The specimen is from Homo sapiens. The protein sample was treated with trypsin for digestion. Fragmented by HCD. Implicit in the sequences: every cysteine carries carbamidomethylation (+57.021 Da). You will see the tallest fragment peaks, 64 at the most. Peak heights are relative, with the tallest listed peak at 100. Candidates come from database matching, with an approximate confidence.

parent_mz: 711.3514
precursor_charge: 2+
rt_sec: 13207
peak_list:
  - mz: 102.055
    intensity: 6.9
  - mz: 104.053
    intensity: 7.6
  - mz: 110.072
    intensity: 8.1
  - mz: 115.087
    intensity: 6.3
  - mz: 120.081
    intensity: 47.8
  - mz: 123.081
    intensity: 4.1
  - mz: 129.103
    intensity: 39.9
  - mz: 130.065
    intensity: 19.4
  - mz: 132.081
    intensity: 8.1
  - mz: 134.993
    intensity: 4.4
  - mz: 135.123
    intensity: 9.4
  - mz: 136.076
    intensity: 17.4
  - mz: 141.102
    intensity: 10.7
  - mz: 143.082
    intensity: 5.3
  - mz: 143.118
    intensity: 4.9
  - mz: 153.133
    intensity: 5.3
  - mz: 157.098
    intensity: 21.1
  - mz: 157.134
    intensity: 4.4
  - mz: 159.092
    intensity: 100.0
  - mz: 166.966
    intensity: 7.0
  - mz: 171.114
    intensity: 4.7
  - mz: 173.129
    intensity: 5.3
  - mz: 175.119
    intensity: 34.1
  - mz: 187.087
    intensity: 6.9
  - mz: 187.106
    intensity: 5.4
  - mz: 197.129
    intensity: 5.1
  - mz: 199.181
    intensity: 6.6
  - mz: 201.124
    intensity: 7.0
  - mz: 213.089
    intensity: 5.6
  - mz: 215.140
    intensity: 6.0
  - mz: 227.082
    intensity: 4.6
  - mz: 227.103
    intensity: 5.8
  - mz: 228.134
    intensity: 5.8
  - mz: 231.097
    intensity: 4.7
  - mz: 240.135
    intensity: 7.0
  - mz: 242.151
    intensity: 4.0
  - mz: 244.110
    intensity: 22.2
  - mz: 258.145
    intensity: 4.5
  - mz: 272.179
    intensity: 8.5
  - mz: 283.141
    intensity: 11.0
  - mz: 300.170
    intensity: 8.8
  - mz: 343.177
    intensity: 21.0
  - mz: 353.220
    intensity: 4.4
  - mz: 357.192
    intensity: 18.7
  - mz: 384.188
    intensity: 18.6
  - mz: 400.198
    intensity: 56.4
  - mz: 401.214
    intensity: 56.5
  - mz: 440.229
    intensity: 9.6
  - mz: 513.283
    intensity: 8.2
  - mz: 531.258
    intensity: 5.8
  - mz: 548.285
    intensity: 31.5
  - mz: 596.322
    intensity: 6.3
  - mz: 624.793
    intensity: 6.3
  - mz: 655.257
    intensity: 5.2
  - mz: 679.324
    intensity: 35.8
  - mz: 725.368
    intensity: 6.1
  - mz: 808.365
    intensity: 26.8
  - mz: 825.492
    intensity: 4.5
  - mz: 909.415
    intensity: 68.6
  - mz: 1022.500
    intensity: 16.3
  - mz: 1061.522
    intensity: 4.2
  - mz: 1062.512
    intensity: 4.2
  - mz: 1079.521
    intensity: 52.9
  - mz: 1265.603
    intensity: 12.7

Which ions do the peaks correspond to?
175.119 y1 +R | 401.214 y3 +PE | 548.285 y4 +F | 679.324 y5 +M | 808.365 y6 +E | 909.415 y7 +T | 1022.500 y8 +L | 1079.521 y9 +G | 1265.603 y10 +W | 157.098 b1 +(carb)-L | 343.177 b2 +W | 400.198 b3 +G | 513.283 b4 +L | 384.188 y3-17 | 531.258 y4-17 | 624.793 y10-17^2 | 596.322 b5-18 | 725.368 b6-18 | 129.103 a1 | 143.118 int GL-28 | 171.114 int GL | 197.129 int LT-18 | 213.089 int TE-18 | 215.140 int LT | 227.103 int PE | 231.097 int TE | 244.110 int WG | 357.192 int WGL | 102.055 immonium E | 104.053 immonium M | 120.081 immonium F | 159.092 immonium W

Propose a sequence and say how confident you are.
(carb)-LWGLTEMFPER - secure

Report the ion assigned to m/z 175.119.
The peak at m/z 175.119 is the ion y1, which here means the last residue (R), charge 1+.

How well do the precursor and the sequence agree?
+5.1 ppm, based on a calculated m/z of 711.3477.